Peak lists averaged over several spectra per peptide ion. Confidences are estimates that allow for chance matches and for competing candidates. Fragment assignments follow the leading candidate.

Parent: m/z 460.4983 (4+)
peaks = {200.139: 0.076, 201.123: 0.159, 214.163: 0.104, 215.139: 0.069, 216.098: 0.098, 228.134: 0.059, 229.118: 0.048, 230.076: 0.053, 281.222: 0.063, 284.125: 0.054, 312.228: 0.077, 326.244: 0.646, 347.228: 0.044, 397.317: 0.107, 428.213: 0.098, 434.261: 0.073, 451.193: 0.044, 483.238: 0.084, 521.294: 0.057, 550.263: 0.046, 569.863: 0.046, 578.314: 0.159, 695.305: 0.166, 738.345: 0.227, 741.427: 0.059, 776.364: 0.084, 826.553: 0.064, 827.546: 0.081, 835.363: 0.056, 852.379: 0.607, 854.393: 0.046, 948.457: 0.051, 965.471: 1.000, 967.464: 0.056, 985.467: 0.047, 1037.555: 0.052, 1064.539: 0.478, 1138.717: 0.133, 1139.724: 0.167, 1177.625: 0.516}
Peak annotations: 200.14 internal-LN-28; 201.12 internal-SL; 228.13 internal-LN; 312.23 internal-VLV; 326.24 internal-LVL; 347.23 y3; 434.26 y4; 483.24 y9(2+); 521.29 y5; 578.31 y6; 738.35 y7; 835.36 y8-17; 852.38 y8; 965.47 y9; 1064.54 y10; 1177.63 y11
Call: M[+15.9949]SSKLVLVLNC[+57.0215]GSSSLK, secure, 99%
Intensity explained: 70%
Backbone bonds with an ion: 9 of 16
Protein match: Acetate kinase (ackA, P0A6A3)
Residues: 1-17
Species: Escherichia coli
Order taken from the database: M1-V6, S15-K17

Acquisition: This one is from Escherichia coli. Spectra were acquired by HCD fragmentation.